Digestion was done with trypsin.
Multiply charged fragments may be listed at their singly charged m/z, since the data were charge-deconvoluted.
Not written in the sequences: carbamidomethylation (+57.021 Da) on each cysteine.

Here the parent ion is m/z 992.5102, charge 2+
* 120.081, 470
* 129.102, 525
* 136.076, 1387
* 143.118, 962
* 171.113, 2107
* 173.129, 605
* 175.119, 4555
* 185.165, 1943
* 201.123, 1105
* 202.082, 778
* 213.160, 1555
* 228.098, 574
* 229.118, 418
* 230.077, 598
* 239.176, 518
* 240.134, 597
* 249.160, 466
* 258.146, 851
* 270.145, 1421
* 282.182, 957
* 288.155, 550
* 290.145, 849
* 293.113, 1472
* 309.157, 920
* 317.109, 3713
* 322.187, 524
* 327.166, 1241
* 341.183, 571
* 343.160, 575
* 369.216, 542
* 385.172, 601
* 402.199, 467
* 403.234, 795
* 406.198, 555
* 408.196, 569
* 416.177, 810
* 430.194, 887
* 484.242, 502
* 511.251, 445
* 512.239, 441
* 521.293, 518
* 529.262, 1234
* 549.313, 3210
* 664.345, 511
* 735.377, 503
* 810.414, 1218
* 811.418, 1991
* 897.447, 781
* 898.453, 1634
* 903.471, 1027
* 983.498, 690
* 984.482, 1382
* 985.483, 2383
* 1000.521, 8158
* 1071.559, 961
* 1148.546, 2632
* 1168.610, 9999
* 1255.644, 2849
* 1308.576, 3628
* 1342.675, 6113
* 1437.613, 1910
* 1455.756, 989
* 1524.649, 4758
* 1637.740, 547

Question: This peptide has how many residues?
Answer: Number of residues: 19.

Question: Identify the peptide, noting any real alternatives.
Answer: LVSNDISSPAPPAADNIFR (almost certain)

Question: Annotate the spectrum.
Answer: 175.12 y1, 322.19 y2, 549.31 y4, 664.35 y5, 735.38 y6, 903.47 y8, 1000.52 y9, 1071.56 y10, 1168.61 y11, 1255.64 y12, 1342.68 y13, 1455.76 y14, 213.16 b2, 529.26 b5, 282.18 b3-H2O, 511.25 b5-H2O, 512.24 b5-NH3, 185.17 a2, 983.50 precursor-H2O^2+, 173.13 internal IS-CO, 201.12 internal IS, 202.08 internal SN, 229.12 internal DI, 230.08 internal ND, 240.13 internal PAA, 270.15 internal ISS-H2O, 288.16 internal ISS, 317.11 internal SND, 343.16 internal NDI, 416.18 internal VSND, 430.19 internal SNDI, 120.08 immonium F